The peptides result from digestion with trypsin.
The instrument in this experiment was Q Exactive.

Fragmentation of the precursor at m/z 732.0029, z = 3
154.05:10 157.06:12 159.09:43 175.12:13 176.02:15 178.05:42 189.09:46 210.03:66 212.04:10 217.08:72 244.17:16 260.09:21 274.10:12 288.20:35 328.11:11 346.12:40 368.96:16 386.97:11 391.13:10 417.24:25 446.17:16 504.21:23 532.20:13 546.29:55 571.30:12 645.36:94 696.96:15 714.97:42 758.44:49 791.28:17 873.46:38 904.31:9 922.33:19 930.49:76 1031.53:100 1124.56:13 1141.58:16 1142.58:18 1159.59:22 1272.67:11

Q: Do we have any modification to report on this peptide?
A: No modification to report.

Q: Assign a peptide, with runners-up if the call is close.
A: {"SEEWSGDMLQTGDIVEEIR": "99%"}

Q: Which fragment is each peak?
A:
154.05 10 ?
157.06 12 ?
159.09 43 Imm-W
175.12 13 y1
176.02 15 ?
178.05 42 ?
189.09 46 a2
210.03 66 ?
212.04 10 ?
217.08 72 b2
244.17 16 ?
260.09 21 internal SGD
274.10 12 internal TGD
288.20 35 y2
328.11 11 b3-H2O
346.12 40 b3
368.96 16 ?
386.97 11 ?
391.13 10 internal SGDM
417.24 25 y3
446.17 16 internal WSGD
504.21 23 a4
532.20 13 b4
546.29 55 y4
571.30 12 y10-H2O^2
645.36 94 y5
696.96 15 ?
714.97 42 ?
758.44 49 y6
791.28 17 b7
873.46 38 y7
904.31 9 b8-H2O
922.33 19 b8
930.49 76 y8
1031.53 100 y9
1124.56 13 ?
1141.58 16 y10-H2O
1142.58 18 y10-H2O iso1
1159.59 22 y10
1272.67 11 y11